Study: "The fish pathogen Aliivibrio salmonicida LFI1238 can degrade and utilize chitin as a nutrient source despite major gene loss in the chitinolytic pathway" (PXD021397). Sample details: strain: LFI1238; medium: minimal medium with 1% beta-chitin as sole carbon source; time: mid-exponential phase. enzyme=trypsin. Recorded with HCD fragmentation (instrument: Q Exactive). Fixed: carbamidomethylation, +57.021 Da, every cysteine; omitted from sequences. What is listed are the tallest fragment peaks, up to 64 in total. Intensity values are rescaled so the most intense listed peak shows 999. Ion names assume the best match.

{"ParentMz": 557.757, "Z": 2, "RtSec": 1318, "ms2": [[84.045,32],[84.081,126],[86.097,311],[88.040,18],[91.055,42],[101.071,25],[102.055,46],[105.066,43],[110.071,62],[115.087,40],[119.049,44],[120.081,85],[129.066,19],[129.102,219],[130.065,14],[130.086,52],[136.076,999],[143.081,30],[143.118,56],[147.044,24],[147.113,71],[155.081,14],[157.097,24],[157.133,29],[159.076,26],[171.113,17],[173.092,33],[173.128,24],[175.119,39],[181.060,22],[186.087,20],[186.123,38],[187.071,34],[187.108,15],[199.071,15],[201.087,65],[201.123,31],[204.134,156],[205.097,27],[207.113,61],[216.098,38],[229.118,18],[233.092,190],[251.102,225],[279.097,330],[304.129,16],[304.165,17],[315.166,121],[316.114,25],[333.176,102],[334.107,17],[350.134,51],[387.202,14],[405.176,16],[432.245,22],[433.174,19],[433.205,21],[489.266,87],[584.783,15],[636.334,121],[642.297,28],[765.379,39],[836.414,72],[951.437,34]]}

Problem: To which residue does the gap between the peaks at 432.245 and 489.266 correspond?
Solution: Taking the difference yields 57.021, in agreement with glycine (G), residue mass 57.021.

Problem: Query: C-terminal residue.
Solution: K, lysine.

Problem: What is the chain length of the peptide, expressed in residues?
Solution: 10 residues.

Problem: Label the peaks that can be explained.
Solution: Y immonium (136.076), b2 (279.097), a2 (251.102), y1-18 (129.102), y2 (204.134), K-17 immonium (84.081), y3-18 (315.166), y6 (636.334), y3 (333.176), y5 (489.266), F immonium (120.081), y8 (836.414), y1 (147.113), internal AE (201.087), y1-17 (130.086), b3 (350.134), E immonium (102.055), y7 (765.379), y2-18 (186.123), y9 (951.437), internal DA (187.071), internal AE-28 (173.092), E-18 immonium (84.045), internal VE-28 (201.123), internal FG (205.097), internal DA-28 (159.076), internal DAE (316.114), internal GV (157.097), y4 (432.245), internal EFGV (433.205), internal VE (229.118), D immonium (88.040), internal FGV (304.165), internal AEFG (405.176), y2-17 (187.108)

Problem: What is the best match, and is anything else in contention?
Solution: YDAEFGVEGK [very high]